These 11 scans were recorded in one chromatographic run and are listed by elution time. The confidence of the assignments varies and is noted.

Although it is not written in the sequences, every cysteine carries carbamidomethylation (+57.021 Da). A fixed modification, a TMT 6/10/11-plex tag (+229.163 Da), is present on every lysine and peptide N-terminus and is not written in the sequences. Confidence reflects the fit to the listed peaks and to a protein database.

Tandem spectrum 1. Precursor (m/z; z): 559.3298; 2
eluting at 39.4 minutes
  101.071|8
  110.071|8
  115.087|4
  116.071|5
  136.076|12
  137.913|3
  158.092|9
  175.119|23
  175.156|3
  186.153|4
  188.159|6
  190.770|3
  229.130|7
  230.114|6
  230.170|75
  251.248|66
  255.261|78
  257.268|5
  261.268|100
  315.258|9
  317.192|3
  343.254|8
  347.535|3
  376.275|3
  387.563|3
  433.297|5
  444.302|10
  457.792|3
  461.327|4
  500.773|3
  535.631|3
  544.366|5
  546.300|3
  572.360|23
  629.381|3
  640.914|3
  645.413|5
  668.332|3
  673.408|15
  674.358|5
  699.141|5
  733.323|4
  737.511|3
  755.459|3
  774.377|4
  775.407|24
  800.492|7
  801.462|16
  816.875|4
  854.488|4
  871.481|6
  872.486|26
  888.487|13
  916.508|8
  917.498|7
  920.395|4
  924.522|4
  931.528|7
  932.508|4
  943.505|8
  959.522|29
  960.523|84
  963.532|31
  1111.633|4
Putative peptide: LTQTQAAR (confidence 0.85)
Mods: only the fixed ones; Source protein: VWFA domain-containing protein (MGAL_10B019110, A0A8B6EJR9)
Assignments:
immonium Q	101.071
y1-NH3	158.092
y1	175.119
y2-NH3	229.130
tag ion	230.170
a1	315.258
y3	317.192
b1	343.254
b2	444.302
a3	544.366
y5	546.300
b3	572.360
a4	645.413
b4	673.408
y6	674.358
y7	775.407
b5	801.462
b6-H2O	854.488

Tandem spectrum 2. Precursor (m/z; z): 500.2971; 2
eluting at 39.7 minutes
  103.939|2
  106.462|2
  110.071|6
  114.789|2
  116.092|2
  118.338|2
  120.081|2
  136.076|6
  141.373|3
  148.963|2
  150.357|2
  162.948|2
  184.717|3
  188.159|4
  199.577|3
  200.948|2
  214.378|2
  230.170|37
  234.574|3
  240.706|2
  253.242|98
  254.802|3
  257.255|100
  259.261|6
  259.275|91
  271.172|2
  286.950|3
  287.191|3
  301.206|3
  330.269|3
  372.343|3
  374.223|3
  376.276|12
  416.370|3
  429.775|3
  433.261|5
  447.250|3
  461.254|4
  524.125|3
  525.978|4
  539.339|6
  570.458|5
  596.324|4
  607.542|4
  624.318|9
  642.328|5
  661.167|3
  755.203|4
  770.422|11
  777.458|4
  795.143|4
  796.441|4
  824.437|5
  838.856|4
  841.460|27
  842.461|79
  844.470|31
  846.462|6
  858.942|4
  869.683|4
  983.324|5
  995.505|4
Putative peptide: no peptide assigned

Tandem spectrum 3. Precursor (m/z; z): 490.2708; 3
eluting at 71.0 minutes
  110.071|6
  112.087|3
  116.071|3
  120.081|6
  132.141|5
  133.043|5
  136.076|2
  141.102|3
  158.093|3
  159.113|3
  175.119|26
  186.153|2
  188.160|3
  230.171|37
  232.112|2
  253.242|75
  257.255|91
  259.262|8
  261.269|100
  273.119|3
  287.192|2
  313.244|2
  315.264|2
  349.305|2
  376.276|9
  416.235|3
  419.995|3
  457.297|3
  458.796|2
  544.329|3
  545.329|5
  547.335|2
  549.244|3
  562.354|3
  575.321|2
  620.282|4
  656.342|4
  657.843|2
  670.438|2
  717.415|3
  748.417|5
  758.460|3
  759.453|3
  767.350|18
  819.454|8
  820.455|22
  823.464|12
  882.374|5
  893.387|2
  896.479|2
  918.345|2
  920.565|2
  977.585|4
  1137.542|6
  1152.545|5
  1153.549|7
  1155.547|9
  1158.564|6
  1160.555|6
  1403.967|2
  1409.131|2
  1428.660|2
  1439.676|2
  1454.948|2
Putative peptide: KDFACVDR (confidence 0.90)
Mods: only the fixed ones
Assignments:
immonium R-NH3	112.087
immonium F	120.081
immonium C(cam)	133.043
y1-NH3	158.093
y1	175.119
tag ion	230.171
y2-NH3	273.119
y4	549.244
y5	620.282
y6	767.350
y7	882.374
b4	920.565

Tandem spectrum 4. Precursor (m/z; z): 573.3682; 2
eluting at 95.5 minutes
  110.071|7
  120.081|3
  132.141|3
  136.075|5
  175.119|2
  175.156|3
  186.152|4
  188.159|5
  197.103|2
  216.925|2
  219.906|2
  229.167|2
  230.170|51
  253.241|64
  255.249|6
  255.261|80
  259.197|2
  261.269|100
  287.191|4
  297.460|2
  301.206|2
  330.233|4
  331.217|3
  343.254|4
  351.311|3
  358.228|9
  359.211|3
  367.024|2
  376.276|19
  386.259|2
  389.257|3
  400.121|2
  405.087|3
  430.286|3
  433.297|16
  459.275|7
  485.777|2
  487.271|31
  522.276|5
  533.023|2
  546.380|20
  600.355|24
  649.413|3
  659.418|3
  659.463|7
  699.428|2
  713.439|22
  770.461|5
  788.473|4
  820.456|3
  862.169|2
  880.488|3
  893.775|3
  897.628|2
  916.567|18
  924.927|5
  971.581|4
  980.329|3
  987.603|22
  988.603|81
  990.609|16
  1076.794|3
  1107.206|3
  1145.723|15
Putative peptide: GAEILGK (confidence 0.40); GAELLGK (confidence 0.40)
Assignments, assuming the first:
tag ion	230.170
a1	259.197
b1	287.191
y4^2	330.233
b2	358.228
y1	376.276
y2	433.297
a3	459.275
b3	487.271
y3	546.380
b4	600.355
y4	659.463
b5	713.439
b6	770.461
precursor	1145.723

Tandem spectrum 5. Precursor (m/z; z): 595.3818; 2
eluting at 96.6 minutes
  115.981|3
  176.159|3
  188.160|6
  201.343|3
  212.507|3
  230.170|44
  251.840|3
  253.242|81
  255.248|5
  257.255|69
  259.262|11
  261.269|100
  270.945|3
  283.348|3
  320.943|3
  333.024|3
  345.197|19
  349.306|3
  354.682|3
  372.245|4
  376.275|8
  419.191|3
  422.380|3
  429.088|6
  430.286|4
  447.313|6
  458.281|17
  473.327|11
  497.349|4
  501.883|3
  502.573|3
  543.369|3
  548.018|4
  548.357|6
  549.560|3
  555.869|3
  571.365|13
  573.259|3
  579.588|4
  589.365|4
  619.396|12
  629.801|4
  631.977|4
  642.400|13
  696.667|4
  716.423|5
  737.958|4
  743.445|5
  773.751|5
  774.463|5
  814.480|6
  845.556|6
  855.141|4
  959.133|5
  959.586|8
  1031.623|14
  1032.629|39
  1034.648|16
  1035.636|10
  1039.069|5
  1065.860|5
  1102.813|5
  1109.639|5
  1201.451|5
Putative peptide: DLIATAK (confidence 0.80)
Assignments:
tag ion	230.170
b1	345.197
y1	376.275
a2	430.286
y2	447.313
b2	458.281
a3	543.369
y3	548.357
b3	571.365
y4	619.396
b4	642.400
b5	743.445
b6	814.480
y6	845.556

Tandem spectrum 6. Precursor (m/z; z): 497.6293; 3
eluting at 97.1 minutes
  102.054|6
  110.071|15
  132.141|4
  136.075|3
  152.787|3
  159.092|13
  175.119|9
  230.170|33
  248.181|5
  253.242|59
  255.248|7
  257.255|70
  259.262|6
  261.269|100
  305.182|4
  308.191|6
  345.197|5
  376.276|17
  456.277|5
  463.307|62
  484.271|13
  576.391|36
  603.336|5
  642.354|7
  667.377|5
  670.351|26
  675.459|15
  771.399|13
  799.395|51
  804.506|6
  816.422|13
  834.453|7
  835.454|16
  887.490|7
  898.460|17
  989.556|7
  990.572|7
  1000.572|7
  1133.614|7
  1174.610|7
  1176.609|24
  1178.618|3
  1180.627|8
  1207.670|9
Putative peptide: DRWEVISK (confidence 0.99)
Mods: only the fixed ones; Source protein: DnaJ homolog subfamily C member 2 (MGAL_10B029938, A0A8B6BTN1)
Assignments:
immonium E	102.054
immonium W	159.092
tag ion	230.170
b1	345.197
y1	376.276
y2	463.307
b2-NH3	484.271
y3	576.391
b3-NH3	670.351
y4	675.459
b4-NH3	799.395
y5	804.506
b4	816.422
b5-NH3	898.460
y6	990.572

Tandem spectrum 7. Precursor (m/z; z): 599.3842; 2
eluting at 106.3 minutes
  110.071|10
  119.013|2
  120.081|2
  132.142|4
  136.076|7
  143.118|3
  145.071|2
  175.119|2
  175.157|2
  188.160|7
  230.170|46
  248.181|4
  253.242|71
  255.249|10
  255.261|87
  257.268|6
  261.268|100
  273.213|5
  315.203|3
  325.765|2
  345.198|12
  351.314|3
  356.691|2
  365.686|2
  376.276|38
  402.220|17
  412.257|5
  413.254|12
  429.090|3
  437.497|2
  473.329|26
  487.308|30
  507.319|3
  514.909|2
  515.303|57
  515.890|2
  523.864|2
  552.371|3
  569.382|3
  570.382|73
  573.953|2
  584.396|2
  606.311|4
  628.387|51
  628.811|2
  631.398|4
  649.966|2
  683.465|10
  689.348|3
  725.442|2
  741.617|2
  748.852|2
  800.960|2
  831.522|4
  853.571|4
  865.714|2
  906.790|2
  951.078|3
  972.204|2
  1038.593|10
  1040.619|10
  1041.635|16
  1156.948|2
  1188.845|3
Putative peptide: DGLLPPK (confidence 0.90)
Mods: only the fixed ones; Source protein: Glucose-6-phosphate 1-dehydrogenase (MGAL_10B052569, A0A8B6F4F8)
Assignments:
tag ion	230.170
b1	345.198
y1	376.276
b2	402.220
y2	473.329
a3	487.308
b3	515.303
y3-H2O	552.371
y3	570.382
b4	628.387
y4	683.465
b5	725.442
y6	853.571

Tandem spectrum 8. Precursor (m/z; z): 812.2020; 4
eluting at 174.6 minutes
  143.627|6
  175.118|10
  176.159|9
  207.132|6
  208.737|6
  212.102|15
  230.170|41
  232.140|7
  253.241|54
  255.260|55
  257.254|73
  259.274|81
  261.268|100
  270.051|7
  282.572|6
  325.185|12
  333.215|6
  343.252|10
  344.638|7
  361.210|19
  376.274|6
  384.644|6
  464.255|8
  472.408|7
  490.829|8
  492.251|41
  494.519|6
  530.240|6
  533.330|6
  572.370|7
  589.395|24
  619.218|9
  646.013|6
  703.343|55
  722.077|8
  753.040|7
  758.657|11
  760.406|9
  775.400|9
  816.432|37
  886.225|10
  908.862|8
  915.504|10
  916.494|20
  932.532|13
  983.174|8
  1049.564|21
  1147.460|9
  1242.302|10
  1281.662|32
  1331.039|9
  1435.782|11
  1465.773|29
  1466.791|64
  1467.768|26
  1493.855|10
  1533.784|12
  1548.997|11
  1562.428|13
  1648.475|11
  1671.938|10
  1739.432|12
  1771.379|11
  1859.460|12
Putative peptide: MMPNIVQELDDKNLTLVEDGRK (confidence 0.90)
Mods: only the fixed ones; Source protein: arginine--tRNA ligase (MGAL_10B089618, A0A8B6FFP7)
Assignments:
tag ion	230.170
a1	333.215
b1	361.210
y1	376.274
a2	464.255
b2	492.251
y3-NH3	572.370
y3	589.395
b4	703.343
b5	816.432
b6	915.504
y6	932.532
b21^2	1435.782

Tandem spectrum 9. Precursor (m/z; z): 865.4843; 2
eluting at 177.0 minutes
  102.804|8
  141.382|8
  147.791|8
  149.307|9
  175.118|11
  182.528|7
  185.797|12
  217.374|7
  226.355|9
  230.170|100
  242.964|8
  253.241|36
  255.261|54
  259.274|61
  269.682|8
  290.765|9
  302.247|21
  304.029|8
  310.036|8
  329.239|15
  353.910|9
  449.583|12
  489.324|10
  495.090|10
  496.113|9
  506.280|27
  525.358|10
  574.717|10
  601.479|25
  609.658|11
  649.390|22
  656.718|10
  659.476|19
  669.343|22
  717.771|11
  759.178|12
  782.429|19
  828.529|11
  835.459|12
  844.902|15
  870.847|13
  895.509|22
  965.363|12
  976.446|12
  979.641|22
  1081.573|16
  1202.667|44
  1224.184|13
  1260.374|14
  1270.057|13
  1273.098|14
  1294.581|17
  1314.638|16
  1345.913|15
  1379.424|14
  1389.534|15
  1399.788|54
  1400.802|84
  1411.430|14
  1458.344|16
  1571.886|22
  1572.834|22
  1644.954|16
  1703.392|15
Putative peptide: EFYIIADICK (confidence 0.55)
Assignments:
tag ion	230.170
b2	506.280
y3	649.390
b3	669.343
b4	782.429
y5	835.459
b5	895.509
b7	1081.573

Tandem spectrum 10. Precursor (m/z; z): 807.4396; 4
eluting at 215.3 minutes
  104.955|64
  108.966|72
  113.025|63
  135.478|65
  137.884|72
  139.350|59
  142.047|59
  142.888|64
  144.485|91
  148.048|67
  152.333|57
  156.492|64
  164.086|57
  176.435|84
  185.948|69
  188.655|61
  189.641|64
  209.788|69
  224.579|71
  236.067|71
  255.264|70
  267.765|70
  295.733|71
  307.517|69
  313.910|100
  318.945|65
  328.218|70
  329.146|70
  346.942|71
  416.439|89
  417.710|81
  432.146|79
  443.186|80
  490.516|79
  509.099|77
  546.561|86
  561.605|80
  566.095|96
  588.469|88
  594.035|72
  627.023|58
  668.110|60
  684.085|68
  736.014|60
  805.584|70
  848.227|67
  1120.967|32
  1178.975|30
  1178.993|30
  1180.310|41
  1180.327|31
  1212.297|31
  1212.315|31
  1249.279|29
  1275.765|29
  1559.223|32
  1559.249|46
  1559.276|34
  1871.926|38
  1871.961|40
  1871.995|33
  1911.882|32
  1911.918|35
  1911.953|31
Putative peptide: unknown

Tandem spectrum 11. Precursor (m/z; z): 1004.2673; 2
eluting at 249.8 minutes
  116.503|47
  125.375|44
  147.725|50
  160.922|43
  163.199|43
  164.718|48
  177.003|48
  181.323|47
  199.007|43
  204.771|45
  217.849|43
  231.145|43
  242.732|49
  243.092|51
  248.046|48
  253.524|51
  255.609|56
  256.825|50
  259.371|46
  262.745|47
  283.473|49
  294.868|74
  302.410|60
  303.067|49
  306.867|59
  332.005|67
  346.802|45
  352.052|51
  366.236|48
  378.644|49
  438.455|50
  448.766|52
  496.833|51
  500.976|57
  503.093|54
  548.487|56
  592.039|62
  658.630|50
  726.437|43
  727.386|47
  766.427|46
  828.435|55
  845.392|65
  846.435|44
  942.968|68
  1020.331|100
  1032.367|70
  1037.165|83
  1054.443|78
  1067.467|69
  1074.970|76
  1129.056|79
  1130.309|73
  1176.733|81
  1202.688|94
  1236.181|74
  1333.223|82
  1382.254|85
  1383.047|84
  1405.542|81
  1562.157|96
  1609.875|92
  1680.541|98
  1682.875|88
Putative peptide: unidentified

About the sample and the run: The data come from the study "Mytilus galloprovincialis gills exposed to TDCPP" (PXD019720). Taxon: Mytilus galloprovincialis. Experimental condition: run type: fraction series; material: gills; mixed conditions: control, solvent control (acetone) and TDCPP 10 µg/L at 7 and 28 days; extract: high pH reversed-phase peptide fraction; fraction: fraction 5. Protease used: trypsin. Run on LTQ Orbitrap Elite.